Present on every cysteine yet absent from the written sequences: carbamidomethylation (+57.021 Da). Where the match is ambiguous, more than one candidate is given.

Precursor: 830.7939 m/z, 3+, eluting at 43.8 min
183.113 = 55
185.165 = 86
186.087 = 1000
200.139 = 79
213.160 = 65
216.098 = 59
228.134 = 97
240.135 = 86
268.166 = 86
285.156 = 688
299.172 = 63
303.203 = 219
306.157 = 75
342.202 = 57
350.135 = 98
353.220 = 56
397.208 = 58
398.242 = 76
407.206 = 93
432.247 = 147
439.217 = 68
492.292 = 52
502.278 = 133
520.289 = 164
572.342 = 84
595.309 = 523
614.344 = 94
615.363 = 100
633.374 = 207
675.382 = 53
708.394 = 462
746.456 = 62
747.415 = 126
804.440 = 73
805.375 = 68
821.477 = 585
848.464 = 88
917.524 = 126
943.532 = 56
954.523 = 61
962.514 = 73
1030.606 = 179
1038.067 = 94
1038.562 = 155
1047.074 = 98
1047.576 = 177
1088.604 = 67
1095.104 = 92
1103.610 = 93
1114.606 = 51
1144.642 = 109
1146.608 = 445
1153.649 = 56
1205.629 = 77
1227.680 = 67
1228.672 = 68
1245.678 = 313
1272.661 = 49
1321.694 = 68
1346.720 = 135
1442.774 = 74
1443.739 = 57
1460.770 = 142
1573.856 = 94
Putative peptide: GQVLPAHTLLNTVD[Dehydrated]VELIYEGVK (prob. 0.80) or GQVLPAHTLLNTVDVE[Dehydrated]LIYEGVK (prob. 0.10)
The peaks do not settle the modification site.
Protein match: Acetyl-CoA carboxylase 1 (ACACA, Q13085)
Location: 658-680
Taxon: Homo sapiens
Measured neutral mass: 2489.360 Da
Peak identities under the best match:
y3 +GVK 303.203
y4 +E 432.247
y5 +Y 595.309
y6 +I 708.394
y7 +L 821.477
y10 +D[Dehydrated]VE 1146.608
y12 +TV 1346.720
y13 +N 1460.770
y14 +L 1573.856
y19 2+ 1047.074
y20 2+ +L 1103.610
b2 +GQ 186.087
b3 +V 285.156
b4 +L 398.242
b8 804.440
b9 +L 917.524
b10 +L 1030.606
b11 +N 1144.642
y13-NH3 1443.739
y17-NH3 2+ 954.523
y19-H2O 2+ 1038.067
y19-NH3 2+ 1038.562
y20-NH3 2+ 1095.104
b12-H2O 1227.680
b12-NH3 1228.672
b12-H2O 2+ 614.344
precursor 2+ 1245.678
internal VL-CO 185.165
internal QV-CO 200.139
internal VL 213.160
internal NT 216.098
internal QV 228.134
internal PAH 306.157
internal VEL 342.202
internal YEG 350.135
internal TVD[Dehydrated]V 397.208
internal PAHT 407.206
internal D[Dehydrated]VEL 439.217
internal PAHTL 520.289
internal PAHTLL 633.374
y19 2+ iso1 1047.576

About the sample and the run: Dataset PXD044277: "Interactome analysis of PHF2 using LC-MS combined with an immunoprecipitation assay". Biological source: Homo sapiens. Conditions of this sample: strain: HepG2; material: cells; genotype: overexpression of Flag/SBP-tagged PHF2; extract: streptavidin affinity pull-down; treatment: bait: Flag/SBP-PHF2. The protease here was trypsin. The mass spectrometer used was Q Exactive, with HCD as the fragmentation method.